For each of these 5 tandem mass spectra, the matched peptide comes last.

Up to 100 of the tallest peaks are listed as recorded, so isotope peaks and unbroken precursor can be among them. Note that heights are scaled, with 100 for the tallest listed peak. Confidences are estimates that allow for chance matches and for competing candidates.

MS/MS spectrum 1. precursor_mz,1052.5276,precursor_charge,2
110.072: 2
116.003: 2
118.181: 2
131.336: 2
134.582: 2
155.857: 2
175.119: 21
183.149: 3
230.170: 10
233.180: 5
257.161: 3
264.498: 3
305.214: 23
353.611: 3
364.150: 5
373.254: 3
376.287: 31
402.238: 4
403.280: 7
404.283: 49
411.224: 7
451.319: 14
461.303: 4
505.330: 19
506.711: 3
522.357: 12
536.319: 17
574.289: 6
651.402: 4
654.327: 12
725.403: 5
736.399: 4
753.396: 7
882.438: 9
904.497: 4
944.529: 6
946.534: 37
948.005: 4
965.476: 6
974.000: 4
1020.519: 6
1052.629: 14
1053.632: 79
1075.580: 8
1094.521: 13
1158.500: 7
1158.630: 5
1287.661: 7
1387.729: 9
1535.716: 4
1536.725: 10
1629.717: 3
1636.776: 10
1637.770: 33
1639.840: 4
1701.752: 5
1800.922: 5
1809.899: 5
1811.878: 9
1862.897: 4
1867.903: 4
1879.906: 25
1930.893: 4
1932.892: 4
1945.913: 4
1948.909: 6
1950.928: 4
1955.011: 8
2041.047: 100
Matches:
- [+304.2071]-VTC[+45.9877]VEM[+15.9949]EPLAEYVVR 90%
Identified fragments: y1 +R (175.12) | y3 +VV (373.25) | y4 +Y (536.32) | y6 +AE (736.40) | y8 +PL (946.53) | y9 +E (1075.58) | b1 +[+304.2071]-V (404.28) | b2 +T (505.33) | b3 +C[+45.9877] (654.33) | b4 +V (753.40) | b5 +E (882.44) | y2-17 (257.16) | y11-64 (1287.66) | y13-64 (1535.72) | y14-64 (1636.78) | b6-64 (965.48) | b7-64 (1094.52) | a1 (376.29) | a4 (725.40) | AEY internal (364.15) | EPLA internal (411.22) | PLAEY internal (574.29) | whole tag (305.21)

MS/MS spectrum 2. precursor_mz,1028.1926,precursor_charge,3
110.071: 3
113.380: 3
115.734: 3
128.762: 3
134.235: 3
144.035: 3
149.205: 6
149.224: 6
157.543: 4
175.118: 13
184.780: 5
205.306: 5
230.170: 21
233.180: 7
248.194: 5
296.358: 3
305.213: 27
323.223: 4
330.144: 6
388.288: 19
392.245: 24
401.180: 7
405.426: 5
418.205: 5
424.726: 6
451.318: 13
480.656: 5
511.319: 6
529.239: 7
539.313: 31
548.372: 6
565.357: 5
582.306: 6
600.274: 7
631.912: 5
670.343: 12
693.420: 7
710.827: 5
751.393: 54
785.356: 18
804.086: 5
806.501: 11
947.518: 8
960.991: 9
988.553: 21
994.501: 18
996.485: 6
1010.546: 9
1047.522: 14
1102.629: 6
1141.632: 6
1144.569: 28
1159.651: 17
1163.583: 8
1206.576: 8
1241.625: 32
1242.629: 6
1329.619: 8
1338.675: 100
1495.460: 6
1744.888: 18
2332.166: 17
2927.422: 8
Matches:
- [+304.2071]-SFPDPVTDC[+45.9877]K[+304.2071]PPPPAQEFQTAR 90%
Identified fragments: y1 +R (175.12) | y9 (1047.52) | y10 +P (1144.57) | y11 +P (1241.63) | y12 +P (1338.68) | b1 +[+304.2071]-S (392.25) | b2 +F (539.31) | b4 +PD (751.39) | b6 +PV (947.52) | b8 +TD (1163.58) | b10 +C[+45.9877]K[+304.2071] (1744.89) | b12-18(2+) (960.99) | a2 (511.32) | C[+45.9877]K[+304.2071] internal (582.31) | PVTDC[+45.9877]K[+304.2071] internal (994.50) | whole tag (305.21) | y11 isotope (1242.63)

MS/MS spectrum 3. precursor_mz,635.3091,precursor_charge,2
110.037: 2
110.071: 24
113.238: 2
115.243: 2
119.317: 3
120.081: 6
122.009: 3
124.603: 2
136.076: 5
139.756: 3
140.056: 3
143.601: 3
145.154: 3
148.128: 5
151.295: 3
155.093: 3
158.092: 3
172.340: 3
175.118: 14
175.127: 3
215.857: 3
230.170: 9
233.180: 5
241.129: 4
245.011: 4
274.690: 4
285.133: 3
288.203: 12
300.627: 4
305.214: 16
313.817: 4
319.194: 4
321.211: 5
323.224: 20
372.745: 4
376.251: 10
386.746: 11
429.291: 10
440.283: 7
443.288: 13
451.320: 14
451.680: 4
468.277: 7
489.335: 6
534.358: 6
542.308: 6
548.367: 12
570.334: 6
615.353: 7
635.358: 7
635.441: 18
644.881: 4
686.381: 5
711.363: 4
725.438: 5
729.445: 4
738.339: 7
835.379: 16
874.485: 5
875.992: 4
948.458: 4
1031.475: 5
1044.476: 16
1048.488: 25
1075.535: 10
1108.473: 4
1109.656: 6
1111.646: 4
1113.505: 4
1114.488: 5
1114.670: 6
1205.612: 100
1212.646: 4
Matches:
- [+304.2071]-YFAC[+45.9877]LM[+15.9949]R 90%
Identified fragments: y1 +R (175.12) | b1 +[+304.2071]-Y (468.28) | b3 +FA (686.38) | b4 +C[+45.9877] (835.38) | b5 +L (948.46) | y1-17 (158.09) | y6-64 (738.34) | a1 (440.28) | imm(F) (120.08) | imm(Y) (136.08) | whole tag (305.21)

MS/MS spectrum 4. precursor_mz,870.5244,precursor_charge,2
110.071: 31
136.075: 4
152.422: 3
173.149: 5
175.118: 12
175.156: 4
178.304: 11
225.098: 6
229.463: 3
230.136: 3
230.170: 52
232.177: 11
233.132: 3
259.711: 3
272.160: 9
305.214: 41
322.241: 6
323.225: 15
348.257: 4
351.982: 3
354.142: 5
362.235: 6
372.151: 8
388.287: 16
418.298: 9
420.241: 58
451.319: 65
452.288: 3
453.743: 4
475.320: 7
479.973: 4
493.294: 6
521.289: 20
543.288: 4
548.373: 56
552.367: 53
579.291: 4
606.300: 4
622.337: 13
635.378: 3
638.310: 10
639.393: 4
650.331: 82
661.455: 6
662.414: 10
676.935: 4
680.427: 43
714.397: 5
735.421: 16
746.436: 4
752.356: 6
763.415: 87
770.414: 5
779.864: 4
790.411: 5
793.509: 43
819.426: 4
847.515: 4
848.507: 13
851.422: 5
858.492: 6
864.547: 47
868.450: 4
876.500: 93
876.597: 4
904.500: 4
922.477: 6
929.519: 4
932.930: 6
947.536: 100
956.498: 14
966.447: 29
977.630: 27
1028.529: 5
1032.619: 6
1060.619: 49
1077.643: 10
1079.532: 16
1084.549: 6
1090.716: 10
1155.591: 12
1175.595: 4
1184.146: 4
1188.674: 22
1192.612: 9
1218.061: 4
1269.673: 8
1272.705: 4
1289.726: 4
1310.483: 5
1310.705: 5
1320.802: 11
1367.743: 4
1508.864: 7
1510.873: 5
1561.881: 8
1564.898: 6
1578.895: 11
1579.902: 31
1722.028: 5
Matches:
- (tmtpro)-DTELLALQTK(tmtpro) 99%
Bond coverage: 9 of 9
Identified fragments: y1 +K(tmtpro) (451.32) | y2 +T (552.37) | y3 +Q (680.43) | y4 +L (793.51) | y5 +A (864.55) | y6 +L (977.63) | y7 +L (1090.72) | y9 +TE (1320.80) | b1 +(tmtpro)-D (420.24) | b2 +T (521.29) | b3 +E (650.33) | b4 +L (763.42) | b5 +L (876.50) | b6 +A (947.54) | b7 +L (1060.62) | b8 +Q (1188.67) | b9 +T (1289.73) | y3-18 (662.41) | y5-17 (847.52) | b5-18 (858.49) | b6-18 (929.52) | b9-17 (1272.71) | a2 (493.29) | a3 (622.34) | a4 (735.42) | a5 (848.51) | a7 (1032.62) | whole tag (305.21)

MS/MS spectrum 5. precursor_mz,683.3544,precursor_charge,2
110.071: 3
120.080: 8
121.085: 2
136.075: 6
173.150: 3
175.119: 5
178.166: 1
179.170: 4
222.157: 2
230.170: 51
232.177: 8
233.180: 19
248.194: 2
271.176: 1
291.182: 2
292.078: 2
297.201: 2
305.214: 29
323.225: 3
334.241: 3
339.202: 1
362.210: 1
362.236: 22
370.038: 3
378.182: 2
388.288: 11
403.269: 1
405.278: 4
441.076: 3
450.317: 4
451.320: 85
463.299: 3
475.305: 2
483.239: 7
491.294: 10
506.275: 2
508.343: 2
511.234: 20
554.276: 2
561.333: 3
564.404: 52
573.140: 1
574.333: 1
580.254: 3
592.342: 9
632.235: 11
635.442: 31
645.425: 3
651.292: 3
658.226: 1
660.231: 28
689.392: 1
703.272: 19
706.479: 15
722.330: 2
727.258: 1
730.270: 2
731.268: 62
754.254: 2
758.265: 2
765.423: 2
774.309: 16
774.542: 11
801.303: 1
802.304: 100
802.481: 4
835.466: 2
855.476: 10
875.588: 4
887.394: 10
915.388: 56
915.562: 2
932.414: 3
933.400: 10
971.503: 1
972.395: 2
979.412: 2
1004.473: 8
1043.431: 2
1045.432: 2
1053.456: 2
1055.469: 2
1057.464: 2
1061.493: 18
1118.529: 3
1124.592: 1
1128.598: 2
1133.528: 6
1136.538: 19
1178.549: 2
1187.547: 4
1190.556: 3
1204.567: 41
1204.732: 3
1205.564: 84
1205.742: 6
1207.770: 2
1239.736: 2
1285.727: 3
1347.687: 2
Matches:
- [+304.2071]-GC[+45.9877]C[+45.9877]AALK[+304.2071] 90%
Identified fragments: y1 +K[+304.2071] (451.32) | y2 +L (564.40) | y3 +A (635.44) | y4 +A (706.48) | y5 +C[+45.9877] (855.48) | y6 +C[+45.9877] (1004.47) | b1 +[+304.2071]-G (362.24) | b2 +C[+45.9877] (511.23) | b3 +C[+45.9877] (660.23) | b4 +A (731.27) | b5 +A (802.30) | b6 +L (915.39) | a1 (334.24) | a2 (483.24) | a3 (632.24) | a4 (703.27) | a5 (774.31) | a6 (887.39) | C[+45.9877]AA internal (292.08) | C[+45.9877]C[+45.9877]A internal (370.04) | C[+45.9877]C[+45.9877]AA internal (441.08) | whole tag (305.21)

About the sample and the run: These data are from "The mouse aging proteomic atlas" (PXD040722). In terms of species, the sample is from Mus musculus. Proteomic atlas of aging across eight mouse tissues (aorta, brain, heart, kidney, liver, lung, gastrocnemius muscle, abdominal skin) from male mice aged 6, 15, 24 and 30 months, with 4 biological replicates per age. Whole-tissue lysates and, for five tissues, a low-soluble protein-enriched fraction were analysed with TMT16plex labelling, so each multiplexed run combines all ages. Proteolytic enzyme: trypsin. Analysis was carried out on Orbitrap Fusion Lumos.